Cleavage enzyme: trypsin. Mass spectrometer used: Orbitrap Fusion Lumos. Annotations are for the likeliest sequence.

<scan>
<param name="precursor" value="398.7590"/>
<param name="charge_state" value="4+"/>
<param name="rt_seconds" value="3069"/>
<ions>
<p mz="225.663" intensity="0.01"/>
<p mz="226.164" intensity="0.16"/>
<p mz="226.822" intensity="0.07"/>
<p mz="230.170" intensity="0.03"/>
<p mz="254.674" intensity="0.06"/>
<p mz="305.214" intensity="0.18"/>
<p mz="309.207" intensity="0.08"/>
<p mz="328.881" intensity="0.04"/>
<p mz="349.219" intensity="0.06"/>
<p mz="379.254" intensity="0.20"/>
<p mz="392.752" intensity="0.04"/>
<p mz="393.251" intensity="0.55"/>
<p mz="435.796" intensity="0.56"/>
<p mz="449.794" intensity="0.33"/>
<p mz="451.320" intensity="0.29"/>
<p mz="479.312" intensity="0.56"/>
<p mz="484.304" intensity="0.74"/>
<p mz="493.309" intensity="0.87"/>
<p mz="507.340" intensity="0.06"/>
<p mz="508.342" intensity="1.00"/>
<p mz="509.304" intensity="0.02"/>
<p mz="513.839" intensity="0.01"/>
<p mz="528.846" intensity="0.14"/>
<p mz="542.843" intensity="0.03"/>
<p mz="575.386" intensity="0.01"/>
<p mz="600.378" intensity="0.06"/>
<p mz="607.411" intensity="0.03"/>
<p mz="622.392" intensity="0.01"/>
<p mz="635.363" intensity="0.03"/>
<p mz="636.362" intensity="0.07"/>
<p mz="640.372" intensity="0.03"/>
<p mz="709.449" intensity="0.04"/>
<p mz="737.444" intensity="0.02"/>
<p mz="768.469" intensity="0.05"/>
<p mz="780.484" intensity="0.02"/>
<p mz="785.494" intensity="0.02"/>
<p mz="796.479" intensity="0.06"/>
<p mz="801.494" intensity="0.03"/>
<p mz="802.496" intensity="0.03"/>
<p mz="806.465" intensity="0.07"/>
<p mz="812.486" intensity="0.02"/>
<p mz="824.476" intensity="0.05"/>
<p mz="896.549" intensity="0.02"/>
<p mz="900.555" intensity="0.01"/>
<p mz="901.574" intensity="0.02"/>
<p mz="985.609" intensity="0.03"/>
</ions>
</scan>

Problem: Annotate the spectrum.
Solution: [(226.164, "y1++"), (254.674, "y2++"), (305.214, "intact tag"), (309.207, "b3++"), (349.219, "b4-NH3++"), (393.251, "b5++"), (449.794, "b6++"), (451.320, "y1"), (484.304, "b7-H2O++"), (493.309, "b7++"), (508.342, "y2"), (542.843, "b8++"), (600.378, "b3-NH3"), (607.411, "y3"), (768.469, "b5-NH3"), (785.494, "b5"), (985.609, "b7")]

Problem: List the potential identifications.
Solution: [TMTpro]-GVRPAISVGK[TMTpro]
Confidence: 99%

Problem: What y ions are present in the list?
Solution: y1, y2 and y3.

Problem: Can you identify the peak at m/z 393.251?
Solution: The signal at m/z 393.251 corresponds to b5++, namely the first 5 residues (GVRPA), charge 2+.